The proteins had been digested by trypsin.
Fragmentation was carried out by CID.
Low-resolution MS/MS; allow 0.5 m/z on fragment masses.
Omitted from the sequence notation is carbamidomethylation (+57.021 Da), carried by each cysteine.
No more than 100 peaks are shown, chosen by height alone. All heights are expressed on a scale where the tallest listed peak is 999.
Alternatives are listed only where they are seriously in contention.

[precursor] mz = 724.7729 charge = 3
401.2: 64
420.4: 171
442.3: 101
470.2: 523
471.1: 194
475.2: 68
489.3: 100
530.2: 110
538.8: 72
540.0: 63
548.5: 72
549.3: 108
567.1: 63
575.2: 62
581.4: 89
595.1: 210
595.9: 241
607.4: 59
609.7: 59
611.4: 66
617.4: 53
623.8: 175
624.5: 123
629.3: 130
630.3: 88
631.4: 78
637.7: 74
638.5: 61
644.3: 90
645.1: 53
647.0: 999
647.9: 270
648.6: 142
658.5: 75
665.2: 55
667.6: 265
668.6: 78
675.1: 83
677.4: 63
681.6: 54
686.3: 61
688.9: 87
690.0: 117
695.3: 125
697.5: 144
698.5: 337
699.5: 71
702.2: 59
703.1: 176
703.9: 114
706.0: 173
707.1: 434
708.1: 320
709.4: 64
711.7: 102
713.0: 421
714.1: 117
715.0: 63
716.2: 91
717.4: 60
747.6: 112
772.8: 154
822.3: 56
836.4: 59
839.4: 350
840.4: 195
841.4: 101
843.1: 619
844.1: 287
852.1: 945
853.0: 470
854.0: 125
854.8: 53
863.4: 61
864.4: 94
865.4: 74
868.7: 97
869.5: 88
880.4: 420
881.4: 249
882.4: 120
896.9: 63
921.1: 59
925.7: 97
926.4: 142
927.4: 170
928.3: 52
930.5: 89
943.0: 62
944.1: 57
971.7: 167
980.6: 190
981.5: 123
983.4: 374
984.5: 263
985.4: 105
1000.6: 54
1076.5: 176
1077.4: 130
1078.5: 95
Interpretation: IVTGVPEAIPVIGSPLVELLR (99%)
Modified residues: none
Explained intensity: 40%
Bond coverage: 12 of 20
Neutral mass: 2171.297 Da
Peaks accounted for:
401.2	y(3)
530.2	y(4)
629.3	y(5)
839.4	y(7)
926.4	y(8)
983.4	y(9)
647.0	y(12)²⁺
852.1	y(16)²⁺
980.6	y(19)²⁺
470.2	b(5)
880.4	b(9)
489.3	b(10)²⁺
1076.5	b(11)
538.8	b(11)²⁺
623.8	b(13)²⁺
943.0	b(19)²⁺
707.1	b(15)-H2O²⁺
471.1	b(5)+i
840.4	y(7)+i
881.4	b(9)+i
984.5	y(9)+i
1077.4	b(11)+i